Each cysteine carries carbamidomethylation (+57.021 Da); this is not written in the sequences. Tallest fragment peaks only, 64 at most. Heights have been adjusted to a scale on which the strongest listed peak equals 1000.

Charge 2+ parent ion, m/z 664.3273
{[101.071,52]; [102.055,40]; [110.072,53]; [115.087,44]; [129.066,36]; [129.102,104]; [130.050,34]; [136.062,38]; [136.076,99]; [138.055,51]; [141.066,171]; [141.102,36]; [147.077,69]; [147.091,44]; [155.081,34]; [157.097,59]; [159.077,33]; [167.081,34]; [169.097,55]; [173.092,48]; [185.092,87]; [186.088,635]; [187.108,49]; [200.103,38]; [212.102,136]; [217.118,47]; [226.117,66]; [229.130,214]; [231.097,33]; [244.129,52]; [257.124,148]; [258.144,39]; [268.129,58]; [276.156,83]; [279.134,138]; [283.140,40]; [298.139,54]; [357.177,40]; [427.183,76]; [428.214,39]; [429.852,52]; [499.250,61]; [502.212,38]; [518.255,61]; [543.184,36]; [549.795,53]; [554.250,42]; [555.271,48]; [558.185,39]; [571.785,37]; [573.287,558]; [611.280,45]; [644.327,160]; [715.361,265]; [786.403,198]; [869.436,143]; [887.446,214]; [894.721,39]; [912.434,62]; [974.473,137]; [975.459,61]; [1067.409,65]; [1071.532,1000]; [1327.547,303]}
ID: GGAAPSTAAAPAEEK [confident]
Mods: none
Molecular formula: C55H90N16O22
Bond coverage: 9 of 14
From protein: Large ribosomal subunit protein P1 (Rplp1, P47955)
Location: 78-92
Organism: Mus musculus
Fragment assignments:
{[101.071,52] internal-GA-CO; [102.055,40] imm E; [110.072,53] ?; [115.087,44] ?; [129.066,36] internal-GA; [129.102,104] y(1)-H2O; [130.050,34] ?; [136.062,38] ?; [136.076,99] ?; [138.055,51] ?; [141.066,171] ?; [141.102,36] internal-AP-CO; [147.077,69] ?; [147.091,44] ?; [155.081,34] internal-TA-H2O; [157.097,59] internal-PS-CO; [159.077,33] ?; [167.081,34] internal-PS-H2O; [169.097,55] internal-AP; [173.092,48] internal-TA; [185.092,87] internal-PS; [186.088,635] b(3); [187.108,49] ?; [200.103,38] internal-GAA; [212.102,136] ?; [217.118,47] ?; [226.117,66] internal-TAA-H2O; [229.130,214] a(4); [231.097,33] ?; [244.129,52] internal-TAA; [257.124,148] b(4); [258.144,39] y(2)-H2O; [268.129,58] ?; [276.156,83] y(2); [279.134,138] ?; [283.140,40] ?; [298.139,54] internal-PAE; [357.177,40] internal-APST; [427.183,76] internal-PAEE; [428.214,39] internal-PSTAA; [429.852,52] ?; [499.250,61] internal-PSTAAA; [502.212,38] ?; [518.255,61] ?; [543.184,36] ?; [549.795,53] ?; [554.250,42] ?; [555.271,48] y(5)-H2O; [558.185,39] ?; [571.785,37] y(12)²⁺; [573.287,558] y(5); [611.280,45] ?; [644.327,160] y(6); [715.361,265] y(7); [786.403,198] y(8); [869.436,143] y(9)-H2O; [887.446,214] y(9); [894.721,39] ?; [912.434,62] ?; [974.473,137] y(10); [975.459,61] ?; [1067.409,65] ?; [1071.532,1000] y(11); [1327.547,303] ?}

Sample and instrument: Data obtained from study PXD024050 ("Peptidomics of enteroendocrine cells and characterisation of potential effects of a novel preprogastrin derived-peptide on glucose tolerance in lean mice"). The biological material was derived from Mus musculus. A protease was not used on the sample before the peptides were measured. MS/MS acquired on Q Exactive.